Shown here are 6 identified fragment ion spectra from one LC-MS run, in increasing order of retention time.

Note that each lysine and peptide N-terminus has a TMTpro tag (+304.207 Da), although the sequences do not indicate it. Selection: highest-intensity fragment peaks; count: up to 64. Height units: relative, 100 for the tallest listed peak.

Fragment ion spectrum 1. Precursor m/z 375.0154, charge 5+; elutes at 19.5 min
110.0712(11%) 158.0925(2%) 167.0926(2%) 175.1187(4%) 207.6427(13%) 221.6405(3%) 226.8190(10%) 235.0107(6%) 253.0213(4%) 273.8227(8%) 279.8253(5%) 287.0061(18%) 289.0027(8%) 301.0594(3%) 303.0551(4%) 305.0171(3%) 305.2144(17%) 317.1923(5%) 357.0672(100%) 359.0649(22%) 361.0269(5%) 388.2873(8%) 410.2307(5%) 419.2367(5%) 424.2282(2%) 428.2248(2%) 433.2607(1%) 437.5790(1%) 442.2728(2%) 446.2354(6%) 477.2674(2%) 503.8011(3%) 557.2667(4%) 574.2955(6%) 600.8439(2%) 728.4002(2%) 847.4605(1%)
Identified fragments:
| m/z | ion |
|---|---|
| 175.1187 | y1 +R |
| 317.1923 | y3 +AA |
| 446.2354 | y4 +E |
| 574.2955 | y5 +Q |
| 503.8011 | y6^2 +K |
| 600.8439 | y8^2 +GH |
| 477.2674 | y10^3 +TQ |
| 442.2728 | b1 +H |
| 221.6405 | b1^2 |
| 728.4002 | b4 +TQG |
| 433.2607 | b6^3 +HK |
| 158.0925 | y1-NH3 |
| 428.2248 | y4-H2O |
| 557.2667 | y5-NH3 |
| 424.2282 | b5-H2O^2 |
| 110.0712 | immonium H |
| 305.2144 | intact tag |
Top candidate: HTQGHKQEAAR, high, 99%

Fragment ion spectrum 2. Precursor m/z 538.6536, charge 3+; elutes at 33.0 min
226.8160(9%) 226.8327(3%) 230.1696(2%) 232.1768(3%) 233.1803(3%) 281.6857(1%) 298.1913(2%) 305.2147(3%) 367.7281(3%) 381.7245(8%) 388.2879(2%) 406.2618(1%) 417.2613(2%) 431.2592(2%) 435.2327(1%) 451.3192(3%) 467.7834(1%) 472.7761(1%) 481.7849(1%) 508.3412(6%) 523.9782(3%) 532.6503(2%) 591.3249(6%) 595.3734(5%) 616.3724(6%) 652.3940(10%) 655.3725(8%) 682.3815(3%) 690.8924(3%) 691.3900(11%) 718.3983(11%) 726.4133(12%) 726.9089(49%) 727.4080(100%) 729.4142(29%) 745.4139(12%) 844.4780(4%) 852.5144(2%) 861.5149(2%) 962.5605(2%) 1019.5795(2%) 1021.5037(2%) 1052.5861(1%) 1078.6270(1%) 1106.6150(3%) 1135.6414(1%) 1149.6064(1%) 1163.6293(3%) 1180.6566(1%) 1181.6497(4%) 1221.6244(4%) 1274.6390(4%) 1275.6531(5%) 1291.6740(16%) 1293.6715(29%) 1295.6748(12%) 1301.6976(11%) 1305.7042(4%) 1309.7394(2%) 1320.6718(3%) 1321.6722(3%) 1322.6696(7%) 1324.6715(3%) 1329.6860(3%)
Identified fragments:
| m/z | ion |
|---|---|
| 451.3192 | y1 +K |
| 508.3412 | y2 +G |
| 595.3734 | y3 +S |
| 298.1913 | y3^2 |
| 652.3940 | y4 +G |
| 852.5144 | y6 +VT |
| 1052.5861 | y8 +AE |
| 406.2618 | b1 +T |
| 281.6857 | b2^2 +R |
| 381.7245 | b4^2 +AE |
| 861.5149 | b5 +V |
| 431.2592 | b5^2 |
| 962.5605 | b6 +T |
| 481.7849 | b6^2 |
| 1019.5795 | b7 +G |
| 1106.6150 | b8 +S |
| 1163.6293 | b9 +G |
| 616.3724 | b3-NH3 |
| 745.4139 | b4-NH3 |
| 844.4780 | b5-NH3 |
| 472.7761 | b6-H2O^2 |
| 1135.6414 | a9 |
| 532.6503 | precursor-H2O^3 |
| 305.2147 | intact tag |
Top candidate: TRAEVTGSGK, high, 99%

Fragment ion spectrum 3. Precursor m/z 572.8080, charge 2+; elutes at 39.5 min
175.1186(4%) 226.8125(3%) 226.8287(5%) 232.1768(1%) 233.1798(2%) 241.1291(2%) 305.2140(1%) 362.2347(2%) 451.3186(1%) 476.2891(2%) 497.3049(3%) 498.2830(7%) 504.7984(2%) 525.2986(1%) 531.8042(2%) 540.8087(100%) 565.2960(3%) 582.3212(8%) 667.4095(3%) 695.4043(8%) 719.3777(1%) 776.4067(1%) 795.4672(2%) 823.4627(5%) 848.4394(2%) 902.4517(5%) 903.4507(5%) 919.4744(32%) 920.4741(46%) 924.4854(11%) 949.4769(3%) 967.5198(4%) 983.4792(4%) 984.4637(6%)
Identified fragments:
| m/z | ion |
|---|---|
| 175.1186 | y1 +R |
| 362.2347 | b1 +G |
| 525.2986 | b2 +Y |
| 582.3212 | b3 +G |
| 695.4043 | b4 +L |
| 823.4627 | b5 +Q |
| 719.3777 | y6-CH4SO |
| 497.3049 | a2 |
| 667.4095 | a4 |
| 795.4672 | a5 |
| 540.8087 | precursor-CH4SO^2 |
| 305.2140 | intact tag |
Top candidate: GYGLQM(ox)R, fairly high, 90%

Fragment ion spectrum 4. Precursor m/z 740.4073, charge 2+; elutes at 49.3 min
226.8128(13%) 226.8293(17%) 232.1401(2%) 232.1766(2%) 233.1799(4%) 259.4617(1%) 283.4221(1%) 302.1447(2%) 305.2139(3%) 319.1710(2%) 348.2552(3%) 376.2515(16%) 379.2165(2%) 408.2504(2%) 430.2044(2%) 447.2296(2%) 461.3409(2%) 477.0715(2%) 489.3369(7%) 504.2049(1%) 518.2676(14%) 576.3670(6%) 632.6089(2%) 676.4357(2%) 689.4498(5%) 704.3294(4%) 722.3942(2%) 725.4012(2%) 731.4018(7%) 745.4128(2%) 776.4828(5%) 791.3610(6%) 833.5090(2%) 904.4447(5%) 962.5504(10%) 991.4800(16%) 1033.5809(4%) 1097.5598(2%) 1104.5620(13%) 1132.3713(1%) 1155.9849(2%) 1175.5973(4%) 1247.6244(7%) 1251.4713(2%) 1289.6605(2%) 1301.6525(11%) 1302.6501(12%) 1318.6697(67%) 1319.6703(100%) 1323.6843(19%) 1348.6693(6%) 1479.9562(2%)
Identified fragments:
| m/z | ion |
|---|---|
| 232.1401 | y2 +GR |
| 319.1710 | y3 +S |
| 447.2296 | y4 +Q |
| 518.2676 | y5 +A |
| 704.3294 | y7 +GE |
| 791.3610 | y8 +S |
| 904.4447 | y9 +L |
| 991.4800 | y10 +S |
| 1104.5620 | y11 +I |
| 376.2515 | b1 +A |
| 489.3369 | b2 +I |
| 576.3670 | b3 +S |
| 689.4498 | b4 +L |
| 776.4828 | b5 +S |
| 833.5090 | b6 +G |
| 962.5504 | b7 +E |
| 1033.5809 | b8 +A |
| 302.1447 | y3-NH3 |
| 430.2044 | y4-NH3 |
| 348.2552 | a1 |
| 461.3409 | a2 |
| 731.4018 | precursor-H2O^2 |
| 305.2139 | intact tag |
Top candidate: AISLSGEAQSGR, high, 99%

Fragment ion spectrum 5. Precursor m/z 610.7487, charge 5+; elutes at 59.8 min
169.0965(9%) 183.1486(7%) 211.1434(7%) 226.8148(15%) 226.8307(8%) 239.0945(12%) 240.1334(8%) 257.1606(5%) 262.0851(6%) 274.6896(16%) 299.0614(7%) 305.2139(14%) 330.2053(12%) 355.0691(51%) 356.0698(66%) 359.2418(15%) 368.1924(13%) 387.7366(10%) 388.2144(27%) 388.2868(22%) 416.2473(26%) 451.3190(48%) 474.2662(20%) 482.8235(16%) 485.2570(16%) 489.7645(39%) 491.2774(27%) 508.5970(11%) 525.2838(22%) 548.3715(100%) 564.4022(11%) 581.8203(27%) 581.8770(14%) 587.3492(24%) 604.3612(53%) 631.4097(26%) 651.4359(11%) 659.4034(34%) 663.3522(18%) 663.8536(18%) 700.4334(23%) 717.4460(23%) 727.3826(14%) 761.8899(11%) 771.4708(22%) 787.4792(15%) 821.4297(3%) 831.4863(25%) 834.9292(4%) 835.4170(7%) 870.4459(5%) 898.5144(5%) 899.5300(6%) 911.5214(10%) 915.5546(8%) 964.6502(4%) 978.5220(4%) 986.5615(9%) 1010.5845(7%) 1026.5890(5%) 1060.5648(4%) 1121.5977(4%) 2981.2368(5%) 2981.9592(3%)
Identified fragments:
| m/z | ion |
|---|---|
| 451.3190 | y1 +K |
| 548.3715 | y2 +P |
| 274.6896 | y2^2 |
| 915.5546 | y6 |
| 787.4792 | y9^2 +PEK |
| 491.2774 | b2 +GE |
| 604.3612 | b3 +I |
| 717.4460 | b4 +L |
| 831.4863 | b6 +GG |
| 978.5220 | b7 +M(ox) |
| 659.4034 | y3-NH3 |
| 330.2053 | y3-NH3^2 |
| 240.1334 | internal PAA |
| 262.0851 | internal GGM(ox) |
| 368.1924 | internal PAAQ |
| 305.2139 | intact tag |
Top candidate: GEILGGM(ox)AAVEQPEKPAAQPK, fairly high, 90%

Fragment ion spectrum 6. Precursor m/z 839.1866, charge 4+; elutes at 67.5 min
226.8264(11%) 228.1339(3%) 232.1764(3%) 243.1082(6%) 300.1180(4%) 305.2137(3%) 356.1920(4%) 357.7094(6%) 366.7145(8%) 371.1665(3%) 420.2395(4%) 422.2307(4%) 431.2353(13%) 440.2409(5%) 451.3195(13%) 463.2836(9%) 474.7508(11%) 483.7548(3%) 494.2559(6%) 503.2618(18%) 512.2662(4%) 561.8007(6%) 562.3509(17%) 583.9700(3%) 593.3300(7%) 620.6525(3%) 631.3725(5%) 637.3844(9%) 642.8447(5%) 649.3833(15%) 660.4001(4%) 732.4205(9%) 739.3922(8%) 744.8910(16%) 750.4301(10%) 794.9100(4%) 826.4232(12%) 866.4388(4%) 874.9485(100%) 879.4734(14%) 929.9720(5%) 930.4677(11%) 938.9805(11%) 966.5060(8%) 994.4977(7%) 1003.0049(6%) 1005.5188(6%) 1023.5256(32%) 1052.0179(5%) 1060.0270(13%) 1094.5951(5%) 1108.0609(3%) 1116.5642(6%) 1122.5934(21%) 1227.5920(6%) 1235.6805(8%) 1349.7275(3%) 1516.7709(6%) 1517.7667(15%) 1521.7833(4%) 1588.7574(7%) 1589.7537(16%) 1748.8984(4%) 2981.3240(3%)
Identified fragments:
| m/z | ion |
|---|---|
| 451.3195 | y1 +K |
| 637.3844 | y3 +GE |
| 642.8447 | y8^2 |
| 744.8910 | y10^2 +GF |
| 826.4232 | y11^2 +Y |
| 1748.8984 | y12 +P |
| 874.9485 | y12^2 |
| 938.9805 | y13^2 +Q |
| 1003.0049 | y14^2 +Q |
| 1060.0270 | y15^2 +N |
| 1116.5642 | y16^2 +L |
| 463.2836 | b2 +GT |
| 562.3509 | b3 +V |
| 649.3833 | b4 +S |
| 750.4301 | b5 +T |
| 879.4734 | b6 +E |
| 966.5060 | b7 +S |
| 1023.5256 | b8 +G |
| 1122.5934 | b9 +V |
| 1235.6805 | b10 +L |
| 1349.7275 | b11 +N |
| 866.4388 | y12-NH3^2 |
| 929.9720 | y13-H2O^2 |
| 930.4677 | y13-NH3^2 |
| 994.4977 | y14-NH3^2 |
| 1108.0609 | y16-NH3^2 |
| 631.3725 | b4-H2O |
| 732.4205 | b5-H2O |
| 1005.5188 | b8-H2O |
| 1094.5951 | a9 |
| 228.1339 | internal LN |
| 243.1082 | internal NQ |
| 356.1920 | internal LNQ |
| 371.1665 | internal NQQ |
| 305.2137 | intact tag |
Top candidate: GTVSTESGVLNQQPYGFNTRFEGEK, high, 99%

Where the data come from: The proteins had been digested by trypsin. Acquisition was done on Orbitrap Fusion Lumos.